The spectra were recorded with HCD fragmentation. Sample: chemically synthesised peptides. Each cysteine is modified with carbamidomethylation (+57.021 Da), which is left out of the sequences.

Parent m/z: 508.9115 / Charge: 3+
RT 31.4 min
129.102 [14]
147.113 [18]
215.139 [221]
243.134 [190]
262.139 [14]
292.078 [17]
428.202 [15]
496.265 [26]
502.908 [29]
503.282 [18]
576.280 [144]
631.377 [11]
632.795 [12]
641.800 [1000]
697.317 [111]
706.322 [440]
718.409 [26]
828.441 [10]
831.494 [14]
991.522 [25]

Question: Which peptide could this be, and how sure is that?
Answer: LEMCCLSKLQDK
Match confidence: 99%

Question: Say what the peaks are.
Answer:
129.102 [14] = y(1)-H2O
147.113 [18] = y(1)
215.139 [221] = a(2)
243.134 [190] = b(2)
262.139 [14] = y(2)
292.078 [17] = internal-MC
428.202 [15] = y(10)³⁺
496.265 [26] = y(8)²⁺
502.908 [29] = prec-H2O³⁺
503.282 [18] = y(4)
576.280 [144] = y(9)²⁺
631.377 [11] = y(5)
632.795 [12] = y(10)-H2O²⁺
641.800 [1000] = y(10)²⁺
697.317 [111] = y(11)-H2O²⁺
706.322 [440] = y(11)²⁺
718.409 [26] = y(6)
828.441 [10] = ?
831.494 [14] = y(7)
991.522 [25] = y(8)